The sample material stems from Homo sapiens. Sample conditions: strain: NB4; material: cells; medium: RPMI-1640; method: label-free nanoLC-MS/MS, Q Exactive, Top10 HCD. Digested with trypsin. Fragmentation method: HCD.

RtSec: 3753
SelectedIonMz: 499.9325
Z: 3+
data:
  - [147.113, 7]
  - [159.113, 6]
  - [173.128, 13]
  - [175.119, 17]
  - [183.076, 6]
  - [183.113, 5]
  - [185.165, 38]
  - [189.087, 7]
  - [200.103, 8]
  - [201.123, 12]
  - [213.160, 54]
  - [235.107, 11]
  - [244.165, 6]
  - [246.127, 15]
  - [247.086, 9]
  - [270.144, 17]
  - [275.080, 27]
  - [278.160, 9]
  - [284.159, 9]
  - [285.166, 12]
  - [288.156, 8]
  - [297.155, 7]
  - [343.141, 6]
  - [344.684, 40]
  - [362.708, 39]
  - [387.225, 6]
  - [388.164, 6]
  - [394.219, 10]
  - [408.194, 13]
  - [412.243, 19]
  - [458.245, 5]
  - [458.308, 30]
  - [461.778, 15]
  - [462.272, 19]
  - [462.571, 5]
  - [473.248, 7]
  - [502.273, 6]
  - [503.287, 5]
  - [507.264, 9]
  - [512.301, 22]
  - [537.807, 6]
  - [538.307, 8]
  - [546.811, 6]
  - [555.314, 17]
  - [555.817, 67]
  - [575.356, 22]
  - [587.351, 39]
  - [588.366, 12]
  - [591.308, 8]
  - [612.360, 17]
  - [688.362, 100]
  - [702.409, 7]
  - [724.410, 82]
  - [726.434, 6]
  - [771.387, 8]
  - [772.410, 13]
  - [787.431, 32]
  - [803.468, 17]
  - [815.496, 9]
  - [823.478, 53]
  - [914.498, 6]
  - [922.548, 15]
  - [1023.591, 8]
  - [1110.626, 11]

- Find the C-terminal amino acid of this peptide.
  Arginine (R).

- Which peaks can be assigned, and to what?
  {"int(IS-CO)": 173.128, "y1": 175.119, "int(IS-H2O)": 183.113, "int(ST)": 189.087, "int(IS)": 201.123, "a2": 247.086, "int(STV-H2O)": 270.144, "b2": 275.080, "int(STV)": 288.156, "y6^2": 362.708, "int(STVV)": 387.225, "b3": 388.164, "y7^2": 412.243, "y4": 458.308, "y8^2": 461.778, "y9^2": 512.301, "y10-H2O^2": 546.811, "y10^2": 555.817, "y5": 587.351, "y11^2": 612.360, "y6": 724.410, "y7": 823.478, "y8": 922.548, "y9": 1023.591, "y10": 1110.626}

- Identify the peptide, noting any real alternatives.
  1. NC(+57.02)ISTVVHQ(+0.98)GLIR (0.99)